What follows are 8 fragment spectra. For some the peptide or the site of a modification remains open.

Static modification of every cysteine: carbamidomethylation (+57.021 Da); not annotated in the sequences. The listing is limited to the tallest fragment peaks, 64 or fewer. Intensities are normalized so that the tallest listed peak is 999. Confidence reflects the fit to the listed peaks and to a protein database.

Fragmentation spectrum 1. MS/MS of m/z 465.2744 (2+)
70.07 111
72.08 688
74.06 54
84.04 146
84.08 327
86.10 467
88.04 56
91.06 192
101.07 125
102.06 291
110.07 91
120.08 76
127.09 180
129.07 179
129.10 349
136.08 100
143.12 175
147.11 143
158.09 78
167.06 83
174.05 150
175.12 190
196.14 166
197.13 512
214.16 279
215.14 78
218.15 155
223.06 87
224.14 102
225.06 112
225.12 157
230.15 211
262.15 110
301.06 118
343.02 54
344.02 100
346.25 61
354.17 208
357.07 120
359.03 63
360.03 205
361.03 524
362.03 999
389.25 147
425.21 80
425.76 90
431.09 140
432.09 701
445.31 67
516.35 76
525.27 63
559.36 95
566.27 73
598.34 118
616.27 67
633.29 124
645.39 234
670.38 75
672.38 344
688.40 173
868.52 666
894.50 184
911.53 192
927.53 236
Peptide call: QIEAVK(carb)AK, probability 75%
Ion assignments: 72.08 (Imm-V); 84.04 (Imm-E-H2O); 84.08 (Imm-K-NH3); 86.10 (Imm-L/I); 101.07 (a1); 102.06 (Imm-E); 129.10 (y1-H2O); 147.11 (y1); 214.16 (a2); 218.15 (y2); 224.14 (b2-H2O); 225.12 (b2-NH3); 354.17 (b3-NH3); 389.25 (y3); 425.21 (b4-NH3); 559.36 (y5); 670.38 (y6-H2O); 688.40 (y6)

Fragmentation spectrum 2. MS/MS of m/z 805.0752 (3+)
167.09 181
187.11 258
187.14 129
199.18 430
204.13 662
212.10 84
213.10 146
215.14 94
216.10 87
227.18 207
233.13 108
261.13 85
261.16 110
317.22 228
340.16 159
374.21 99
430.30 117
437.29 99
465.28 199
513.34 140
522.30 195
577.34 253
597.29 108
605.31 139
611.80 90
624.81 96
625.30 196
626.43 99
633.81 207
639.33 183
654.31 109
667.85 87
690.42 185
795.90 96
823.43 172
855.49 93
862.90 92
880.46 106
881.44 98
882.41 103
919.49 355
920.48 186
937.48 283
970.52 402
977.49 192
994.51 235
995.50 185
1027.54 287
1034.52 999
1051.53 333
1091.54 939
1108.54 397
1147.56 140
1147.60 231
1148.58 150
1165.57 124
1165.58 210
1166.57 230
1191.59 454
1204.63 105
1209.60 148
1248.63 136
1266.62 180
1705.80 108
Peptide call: unknown

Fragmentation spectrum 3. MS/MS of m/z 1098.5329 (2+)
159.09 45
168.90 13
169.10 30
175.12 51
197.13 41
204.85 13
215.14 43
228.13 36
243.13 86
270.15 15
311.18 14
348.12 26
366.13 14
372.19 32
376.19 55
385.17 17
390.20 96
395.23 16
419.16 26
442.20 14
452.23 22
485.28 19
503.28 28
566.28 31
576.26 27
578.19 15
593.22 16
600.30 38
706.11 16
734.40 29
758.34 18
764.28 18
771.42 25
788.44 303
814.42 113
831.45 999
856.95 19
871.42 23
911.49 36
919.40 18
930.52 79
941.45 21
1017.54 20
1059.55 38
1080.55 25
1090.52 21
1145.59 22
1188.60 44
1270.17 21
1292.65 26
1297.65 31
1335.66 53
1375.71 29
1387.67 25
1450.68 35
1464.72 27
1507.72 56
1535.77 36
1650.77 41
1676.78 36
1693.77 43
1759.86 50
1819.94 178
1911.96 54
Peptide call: ELFIDAGDFEEVPPAGYK(carb)R, probability 90%
PTMs: carbamylation on K18
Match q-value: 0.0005
Species: Pseudomonas aeruginosa
Ion assignments: 169.10 (internal PA); 175.12 (y1); 197.13 (internal VP); 215.14 (a2); 243.13 (b2); 372.19 (b3-H2O); 376.19 (internal FID); 390.20 (b3); 485.28 (b4-H2O); 503.28 (b4); 600.30 (b5-H2O); 734.40 (y6); 814.42 (y7-NH3); 831.45 (y7); 930.52 (y8); 1059.55 (y9); 1188.60 (y10); 1335.66 (y11); 1450.68 (y12); 1507.72 (y13); 1676.78 (y15-NH3); 1693.77 (y15)

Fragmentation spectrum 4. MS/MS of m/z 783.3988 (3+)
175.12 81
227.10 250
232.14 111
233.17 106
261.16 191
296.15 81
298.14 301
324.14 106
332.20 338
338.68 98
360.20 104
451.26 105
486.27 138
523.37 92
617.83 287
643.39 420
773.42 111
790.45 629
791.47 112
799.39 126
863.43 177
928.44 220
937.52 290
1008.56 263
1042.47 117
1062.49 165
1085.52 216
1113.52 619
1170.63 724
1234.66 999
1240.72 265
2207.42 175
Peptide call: EERVDGLENAPEAFFGLLQGR at M+1, probability 90%
PTMs: none
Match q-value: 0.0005
Ion assignments: 175.12 (y1); 227.10 (internal PE); 232.14 (y2); 298.14 (internal APE); 360.20 (y3); 617.83 (y11^2); 643.39 (y6); 773.42 (y7-NH3); 790.45 (y7); 799.39 (b7); 928.44 (b8); 937.52 (y8); 1008.56 (y9); 1042.47 (b9); 1085.52 (a10); 1113.52 (b10); 1234.66 (y11)

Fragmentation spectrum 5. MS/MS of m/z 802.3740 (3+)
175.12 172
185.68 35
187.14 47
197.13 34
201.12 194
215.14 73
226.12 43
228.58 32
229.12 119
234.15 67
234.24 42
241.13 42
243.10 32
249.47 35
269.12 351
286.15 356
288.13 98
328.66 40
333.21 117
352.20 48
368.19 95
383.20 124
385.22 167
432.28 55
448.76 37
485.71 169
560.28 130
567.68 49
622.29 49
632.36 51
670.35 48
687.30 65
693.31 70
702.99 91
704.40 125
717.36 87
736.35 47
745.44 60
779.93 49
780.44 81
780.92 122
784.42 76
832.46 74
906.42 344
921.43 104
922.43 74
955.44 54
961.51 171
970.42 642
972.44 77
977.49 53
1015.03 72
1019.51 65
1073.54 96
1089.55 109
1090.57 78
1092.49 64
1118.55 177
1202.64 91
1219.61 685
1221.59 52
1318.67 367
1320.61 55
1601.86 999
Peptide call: DLAGDKYSAPTSNLPSEFSEM(ox)K at M+2, probability 25%
Ion assignments: 201.12 (a2); 229.12 (b2); 485.71 (y8^2); 560.28 (b11^2); 693.31 (y12^2); 717.36 (b14^2); 906.42 (y8-CH4SO); 921.43 (b9); 970.42 (y8); 1320.61 (b13)

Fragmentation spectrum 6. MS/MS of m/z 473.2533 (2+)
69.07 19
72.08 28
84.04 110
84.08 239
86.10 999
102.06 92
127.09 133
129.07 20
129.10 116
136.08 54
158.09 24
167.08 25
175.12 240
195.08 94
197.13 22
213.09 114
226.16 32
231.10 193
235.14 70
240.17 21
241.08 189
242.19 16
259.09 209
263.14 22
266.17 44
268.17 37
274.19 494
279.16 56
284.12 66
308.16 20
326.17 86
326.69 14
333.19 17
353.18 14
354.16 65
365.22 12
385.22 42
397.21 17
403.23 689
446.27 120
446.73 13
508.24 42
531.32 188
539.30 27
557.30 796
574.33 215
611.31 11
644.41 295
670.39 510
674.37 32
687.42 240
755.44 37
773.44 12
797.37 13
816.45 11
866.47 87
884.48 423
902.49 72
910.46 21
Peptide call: EELK(carb)EVR, probability 65%; alternatively EEIK(carb)EVR, probability 25%
Ion assignments (top candidate): 72.08 (Imm-V); 84.04 (Imm-E-H2O); 86.10 (Imm-L/I); 102.06 (a1); 158.09 (y1-NH3); 175.12 (y1); 231.10 (a2); 241.08 (b2-H2O); 259.09 (b2); 263.14 (b4-H2O^2); 274.19 (y2); 279.16 (y4-NH3^2); 354.16 (b3-H2O); 385.22 (y3-H2O); 403.23 (y3); 557.30 (y4-NH3); 574.33 (y4); 670.39 (y5-NH3); 687.42 (y5); 816.45 (y6)

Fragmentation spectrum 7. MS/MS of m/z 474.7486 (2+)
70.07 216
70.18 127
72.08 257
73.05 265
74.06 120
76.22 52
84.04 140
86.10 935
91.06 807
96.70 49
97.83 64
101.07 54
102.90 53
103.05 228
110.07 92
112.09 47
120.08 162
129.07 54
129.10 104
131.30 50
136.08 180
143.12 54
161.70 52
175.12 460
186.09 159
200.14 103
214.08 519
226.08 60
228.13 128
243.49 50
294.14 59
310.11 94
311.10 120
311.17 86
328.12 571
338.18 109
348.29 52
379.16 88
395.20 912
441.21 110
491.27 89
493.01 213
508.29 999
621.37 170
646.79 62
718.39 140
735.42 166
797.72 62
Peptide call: (fo)-GQNLLGYR, probability 85%
PTMs: formylation on the N-terminus
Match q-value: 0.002
Ion assignments: 84.04 (Imm-Q-NH3); 86.10 (Imm-L/I); 101.07 (Imm-Q); 112.09 (Imm-R-NH3); 136.08 (Imm-Y); 175.12 (y1); 186.09 (a2); 200.14 (internal NL-CO); 214.08 (b2); 228.13 (internal NL); 310.11 (b3-H2O); 311.10 (b3-NH3); 328.12 (b3); 338.18 (y2); 395.20 (y3); 441.21 (b4); 491.27 (y4-NH3); 508.29 (y4); 621.37 (y5); 718.39 (y6-NH3); 735.42 (y6)

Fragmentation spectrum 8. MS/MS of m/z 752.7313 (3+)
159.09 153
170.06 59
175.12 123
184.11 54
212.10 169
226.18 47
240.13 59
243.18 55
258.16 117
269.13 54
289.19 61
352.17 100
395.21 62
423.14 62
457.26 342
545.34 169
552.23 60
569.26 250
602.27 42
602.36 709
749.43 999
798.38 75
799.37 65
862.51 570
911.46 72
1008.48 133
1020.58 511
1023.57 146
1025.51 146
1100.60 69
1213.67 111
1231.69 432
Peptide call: WVK(carb)PEDLNPNGTLFGGSLLR, probability 85%
PTMs: carbamylation on K3
Ion assignments: 159.09 (Imm-W); 175.12 (y1); 184.11 (internal NP-CO); 212.10 (internal NP); 258.16 (a2); 269.13 (internal PNG); 457.26 (b3); 545.34 (y5); 602.36 (y6); 749.43 (y7); 798.38 (b6); 862.51 (y8); 911.46 (b7); 1008.48 (b8-NH3); 1020.58 (y10); 1025.51 (b8); 1213.67 (y12-H2O); 1231.69 (y12)

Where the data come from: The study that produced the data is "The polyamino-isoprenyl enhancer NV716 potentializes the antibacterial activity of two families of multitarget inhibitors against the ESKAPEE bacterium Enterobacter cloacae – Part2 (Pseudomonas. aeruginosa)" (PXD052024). The sample under study is from Pseudomonas aeruginosa BWHPSA046. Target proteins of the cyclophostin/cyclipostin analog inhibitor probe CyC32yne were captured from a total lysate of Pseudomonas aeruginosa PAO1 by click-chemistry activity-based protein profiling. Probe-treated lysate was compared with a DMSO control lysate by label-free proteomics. Digestion was done with trypsin. Run on Q Exactive Plus. Fragment m/z values are singly charged equivalents where a charge could be assigned, and as recorded otherwise.